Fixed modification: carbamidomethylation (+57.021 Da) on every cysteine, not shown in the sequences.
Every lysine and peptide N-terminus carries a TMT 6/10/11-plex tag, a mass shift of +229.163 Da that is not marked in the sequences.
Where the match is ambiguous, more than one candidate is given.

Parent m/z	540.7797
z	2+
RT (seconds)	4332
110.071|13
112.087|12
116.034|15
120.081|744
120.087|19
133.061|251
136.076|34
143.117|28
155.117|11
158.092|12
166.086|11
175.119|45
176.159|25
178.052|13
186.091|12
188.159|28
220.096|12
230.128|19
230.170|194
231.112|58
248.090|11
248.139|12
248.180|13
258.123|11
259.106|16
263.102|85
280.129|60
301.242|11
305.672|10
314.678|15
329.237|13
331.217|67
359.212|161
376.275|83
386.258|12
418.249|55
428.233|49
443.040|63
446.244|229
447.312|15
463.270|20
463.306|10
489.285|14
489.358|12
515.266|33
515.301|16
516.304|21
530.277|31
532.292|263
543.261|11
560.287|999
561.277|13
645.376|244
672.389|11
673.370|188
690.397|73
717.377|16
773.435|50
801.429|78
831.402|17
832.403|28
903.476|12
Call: ESNIQFN, 99%
PTMs: only the fixed ones
Monoisotopic mass: 1079.5450 Da
Matched intensity: 79%
Backbone bonds with an ion: 6 of 6
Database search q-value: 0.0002
Protein match: Small ribosomal subunit protein mS31 (MRPS31, Q92665)
Residues: 389-395
Taxon: Homo sapiens
Assigned peaks: 560.287 b3; 120.081 imm. F; 532.292 a3; 133.061 y1; 645.376 a4; 446.244 b2; 230.170 tag ion; 673.370 b4; 359.212 b1; 263.102 y2-NH3; 801.429 b5; 331.217 a1; 280.129 y2; 418.249 a2; 773.435 a5; 428.233 b2-H2O; 116.034 y1-NH3; 543.261 b3-NH3

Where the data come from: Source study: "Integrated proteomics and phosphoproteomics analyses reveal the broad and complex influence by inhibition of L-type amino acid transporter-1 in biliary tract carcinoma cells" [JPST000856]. In terms of species, the sample is from Homo sapiens. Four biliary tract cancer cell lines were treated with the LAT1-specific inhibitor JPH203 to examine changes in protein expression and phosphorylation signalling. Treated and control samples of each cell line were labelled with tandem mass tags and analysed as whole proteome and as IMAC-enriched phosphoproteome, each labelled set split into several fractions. Sample details: strain: KKU-213; material: biliary tract cancer cells; extract: whole proteome. Proteolysis was carried out with trypsin. The experiment used Q Exactive as its mass spectrometer.